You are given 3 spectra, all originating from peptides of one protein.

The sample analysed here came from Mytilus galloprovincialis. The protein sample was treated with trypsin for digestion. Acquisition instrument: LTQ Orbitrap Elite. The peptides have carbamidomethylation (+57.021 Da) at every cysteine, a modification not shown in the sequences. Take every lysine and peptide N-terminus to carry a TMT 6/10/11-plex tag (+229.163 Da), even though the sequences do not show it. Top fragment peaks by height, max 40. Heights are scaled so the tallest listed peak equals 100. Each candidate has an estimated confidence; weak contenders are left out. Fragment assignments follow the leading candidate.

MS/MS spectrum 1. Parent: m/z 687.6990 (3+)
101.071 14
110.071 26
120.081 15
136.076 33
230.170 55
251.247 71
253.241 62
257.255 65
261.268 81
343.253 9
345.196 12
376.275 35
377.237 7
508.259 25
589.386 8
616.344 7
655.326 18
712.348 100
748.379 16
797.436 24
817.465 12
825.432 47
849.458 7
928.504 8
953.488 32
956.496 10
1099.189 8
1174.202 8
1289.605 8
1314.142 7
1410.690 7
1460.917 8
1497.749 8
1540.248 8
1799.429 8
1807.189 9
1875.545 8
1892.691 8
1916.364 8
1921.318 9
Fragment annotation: immonium Q (101.071); immonium F (120.081); immonium Y (136.076); cleaved tag (230.170); b1 (345.196); y1 (376.275); b2 (508.259); y3 (589.386); b3 (655.326); b4 (712.348); a5 (797.436); y5 (817.465); b5 (825.432); y6-17 (928.504); b6 (953.488)
Ranked matches: {"DYFGLQYQNNNVK": "firm"}

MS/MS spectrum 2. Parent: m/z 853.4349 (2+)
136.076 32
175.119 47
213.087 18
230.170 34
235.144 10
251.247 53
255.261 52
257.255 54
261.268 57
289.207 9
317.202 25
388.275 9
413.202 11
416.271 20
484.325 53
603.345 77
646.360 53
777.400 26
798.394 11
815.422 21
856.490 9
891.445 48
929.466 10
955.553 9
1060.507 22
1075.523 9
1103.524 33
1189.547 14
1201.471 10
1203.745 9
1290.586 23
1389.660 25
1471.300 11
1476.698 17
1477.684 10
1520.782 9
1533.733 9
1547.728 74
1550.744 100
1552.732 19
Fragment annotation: y1 (175.119); PD internal (213.087); cleaved tag (230.170); a1 (289.207); b1 (317.202); a2 (388.275); PDLS internal (413.202); b2 (416.271); y5 (603.345); b4 (646.360); b5 (777.400); y7-17 (798.394); y7 (815.422); b6 (891.445); y8 (929.466); y9 (1060.507); a8 (1075.523); b8 (1103.524); y10 (1189.547); y11 (1290.586); y12 (1389.660)
Ranked matches: {"SVTEMNPDLSVER": "firm"}

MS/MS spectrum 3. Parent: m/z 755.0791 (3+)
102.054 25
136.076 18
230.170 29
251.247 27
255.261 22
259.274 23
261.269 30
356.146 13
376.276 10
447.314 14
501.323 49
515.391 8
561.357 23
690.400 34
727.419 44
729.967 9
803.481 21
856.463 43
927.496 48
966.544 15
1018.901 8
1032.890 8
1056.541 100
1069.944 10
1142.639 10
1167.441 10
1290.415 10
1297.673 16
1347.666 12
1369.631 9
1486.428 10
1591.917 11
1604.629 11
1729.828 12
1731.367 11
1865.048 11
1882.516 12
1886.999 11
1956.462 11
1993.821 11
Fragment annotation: immonium E (102.054); immonium Y (136.076); cleaved tag (230.170); PEE internal (356.146); y1 (376.276); y2 (447.314); b3 (501.323); y3 (561.357); y4 (690.400); b5 (727.419); y5 (803.481); b6 (856.463); b7 (927.496); y6 (966.544); b8 (1056.541); b10 (1297.673)
Ranked matches: {"GLTPEEAELQYLENAK": "firm"}

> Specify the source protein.
Erythrocyte membrane protein band 4.1 (MGAL_10B088101, A0A8B6FT17).

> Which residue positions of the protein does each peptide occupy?
DYFGLQYQNNNVK (231-243), GLTPEEAELQYLENAK (362-377), SVTEMNPDLSVER (988-1000).

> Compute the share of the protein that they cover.
4% (42 of 1012 residues).